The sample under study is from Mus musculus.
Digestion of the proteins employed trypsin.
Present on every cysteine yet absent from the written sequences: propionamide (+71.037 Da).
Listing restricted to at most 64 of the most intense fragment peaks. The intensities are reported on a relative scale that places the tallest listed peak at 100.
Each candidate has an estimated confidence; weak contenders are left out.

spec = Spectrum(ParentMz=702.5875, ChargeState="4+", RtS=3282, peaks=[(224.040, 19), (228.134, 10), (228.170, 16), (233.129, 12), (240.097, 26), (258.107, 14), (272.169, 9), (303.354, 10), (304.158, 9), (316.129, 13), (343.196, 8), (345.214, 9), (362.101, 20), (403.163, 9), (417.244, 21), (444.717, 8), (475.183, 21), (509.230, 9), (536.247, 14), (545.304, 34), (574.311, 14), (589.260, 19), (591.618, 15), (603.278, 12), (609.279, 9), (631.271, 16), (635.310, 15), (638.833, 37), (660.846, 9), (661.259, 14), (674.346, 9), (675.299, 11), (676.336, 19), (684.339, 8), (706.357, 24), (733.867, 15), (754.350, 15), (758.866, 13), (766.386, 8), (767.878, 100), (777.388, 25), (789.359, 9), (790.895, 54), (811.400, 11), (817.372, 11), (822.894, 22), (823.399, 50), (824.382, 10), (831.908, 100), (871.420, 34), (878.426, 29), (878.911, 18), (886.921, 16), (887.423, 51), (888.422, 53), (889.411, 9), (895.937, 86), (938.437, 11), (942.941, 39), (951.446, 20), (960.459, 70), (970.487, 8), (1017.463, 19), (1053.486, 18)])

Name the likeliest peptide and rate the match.
VKDMDLWEQQEEERITTMQLER
Probability correct: 99%
Could also be: none in contention

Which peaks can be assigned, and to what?
b2 = 228.170; int(EQ-H2O) = 240.097; int(EQ) = 258.107; y2 = 304.158; int(WE) = 316.129; b3 = 343.196; int(DMD) = 362.101; y3 = 417.244; b7^2 = 444.717; int(DMDL) = 475.183; b8^2 = 509.230; y4 = 545.304; y9^2 = 574.311; b5 = 589.260; y10^2 = 638.833; y5 = 676.336; b6-H2O = 684.339; y12-H2O^2 = 758.866; y12^2 = 767.878; y6 = 777.388; y13-H2O^2 = 822.894; y13-NH3^2 = 823.399; y13^2 = 831.908; y7 = 878.426; y14-H2O^2 = 886.921; y14-NH3^2 = 887.423; b7 = 888.422; y14^2 = 895.937; y15-H2O^2 = 951.446; y15^2 = 960.459; b8 = 1017.463; y16^2 = 1053.486

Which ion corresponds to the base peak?
m/z 767.878: y12^2, the last 12 residues (EEERITTMQLER), charge 2+.

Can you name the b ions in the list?
b2, b3, b5, b7 and b8.

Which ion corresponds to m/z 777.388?
The identity of the m/z 777.388 peak is y6: the last 6 residues (TMQLER), charge 1+.

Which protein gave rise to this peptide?
Eukaryotic translation initiation factor 3 subunit A (Eif3a, P23116), residues 719 to 740.